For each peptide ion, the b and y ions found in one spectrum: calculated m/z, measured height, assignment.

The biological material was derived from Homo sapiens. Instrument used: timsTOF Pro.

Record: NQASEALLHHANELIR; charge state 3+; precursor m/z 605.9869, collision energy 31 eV
mass:314.146, h:40, annotation:b(3); mass:426.738, h:66, annotation:y(7)^2+; mass:608.352, h:90, annotation:y(10)^2+; mass:643.870, h:35, annotation:y(11)^2+; mass:644.373, h:38, annotation:y(5); mass:708.391, h:86, annotation:y(12)^2+; mass:715.410, h:18, annotation:y(6); mass:751.907, h:100, annotation:y(13)^2+; mass:787.426, h:39, annotation:y(14)^2+; mass:851.455, h:42, annotation:y(15)^2+;
mass:852.469, h:50, annotation:y(7); mass:989.528, h:34, annotation:y(8); mass:1102.612, h:35, annotation:y(9)

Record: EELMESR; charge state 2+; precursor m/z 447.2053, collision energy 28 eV
mass:259.092, h:37, annotation:b(2); mass:262.151, h:29, annotation:y(2); mass:391.194, h:39, annotation:y(3); mass:522.234, h:100, annotation:y(4); mass:635.318, h:48, annotation:y(5); mass:764.361, h:27, annotation:y(6)

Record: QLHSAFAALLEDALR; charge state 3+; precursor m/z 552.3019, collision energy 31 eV
mass:359.240, h:83, annotation:y(3); mass:379.209, h:90, annotation:b(3); mass:474.267, h:69, annotation:y(4); mass:537.278, h:74, annotation:b(5); mass:603.310, h:62, annotation:y(5); mass:684.346, h:81, annotation:b(6); mass:684.351, h:30, annotation:b(13)^2+; mass:716.394, h:100, annotation:y(6); mass:755.383, h:61, annotation:b(7); mass:826.421, h:79, annotation:b(8);
mass:829.478, h:58, annotation:y(7); mass:939.505, h:62, annotation:b(9); mass:971.552, h:76, annotation:y(9)

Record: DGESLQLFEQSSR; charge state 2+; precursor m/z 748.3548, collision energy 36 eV
mass:302.098, h:40, annotation:b(3); mass:349.183, h:36, annotation:y(3); mass:389.130, h:29, annotation:b(4); mass:477.242, h:30, annotation:y(4); mass:502.214, h:23, annotation:b(5); mass:606.284, h:61, annotation:y(5); mass:630.273, h:49, annotation:b(6); mass:743.357, h:24, annotation:b(7); mass:753.353, h:82, annotation:y(6); mass:866.437, h:100, annotation:y(7);
mass:890.425, h:12, annotation:b(8); mass:994.495, h:74, annotation:y(8); mass:1019.468, h:7, annotation:b(9); mass:1107.579, h:24, annotation:y(9); mass:1194.611, h:40, annotation:y(10); mass:1234.559, h:21, annotation:b(11)

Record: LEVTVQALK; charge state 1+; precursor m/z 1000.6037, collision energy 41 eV
mass:459.293, h:61, annotation:y(4); mass:670.377, h:72, annotation:b(6); mass:741.414, h:100, annotation:b(7); mass:758.477, h:28, annotation:y(7); mass:854.498, h:66, annotation:b(8); mass:887.520, h:72, annotation:y(8)

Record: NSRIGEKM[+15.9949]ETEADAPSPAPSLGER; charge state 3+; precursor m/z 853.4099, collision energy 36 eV
mass:361.183, h:4, annotation:y(3); mass:528.289, h:30, annotation:b(5); mass:1099.523, h:100, annotation:b(21)^2+; mass:1101.023, h:17, annotation:y(21)^2+; mass:1179.074, h:43, annotation:y(22)^2+